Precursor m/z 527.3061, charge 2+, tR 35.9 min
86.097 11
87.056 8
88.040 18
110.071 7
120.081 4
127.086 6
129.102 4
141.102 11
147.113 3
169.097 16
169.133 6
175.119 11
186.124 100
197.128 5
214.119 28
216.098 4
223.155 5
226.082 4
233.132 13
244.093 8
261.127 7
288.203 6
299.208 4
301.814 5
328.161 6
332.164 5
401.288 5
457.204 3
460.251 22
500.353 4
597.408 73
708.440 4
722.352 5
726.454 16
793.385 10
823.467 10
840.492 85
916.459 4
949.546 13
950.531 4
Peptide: NVNEPVILR (confident)
PTMs: none
Molecular formula: C46H80N14O14
Precursor error: -0.2 ppm
Matched intensity: 71%
Backbone bonds with an ion: 7 of 8
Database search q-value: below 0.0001
Organism: Sordaria macrospora
Observed mass: 1052.598 Da
Stretches of unproven order: N1-V2
Ion assignments: 175.119 is y1, 288.203 is y2, 401.288 is y3, 500.353 is y4, 597.408 is y5, 299.208 is y5^2, 726.454 is y6, 840.492 is y7, 214.119 is b2, 328.161 is b3, 457.204 is b4, 708.440 is y6-H2O, 823.467 is y7-NH3, 87.056 is a1, 186.124 is a2, 169.133 is int. PV-CO, 197.128 is int. PV, 216.098 is int. NE-CO, 226.082 is int. NE-H2O, 244.093 is int. NE, 86.097 is imm L/I

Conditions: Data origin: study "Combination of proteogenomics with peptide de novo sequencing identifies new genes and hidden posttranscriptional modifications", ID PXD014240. The material is from Sordaria macrospora. The sample: strain: R19027 (wild type); genotype: wild type; genome: PRJNA391581; material: mycelium; time: 7 days; medium: BMM liquid medium; method: trypsin digestion, pH 8. The proteins underwent trypsin digestion.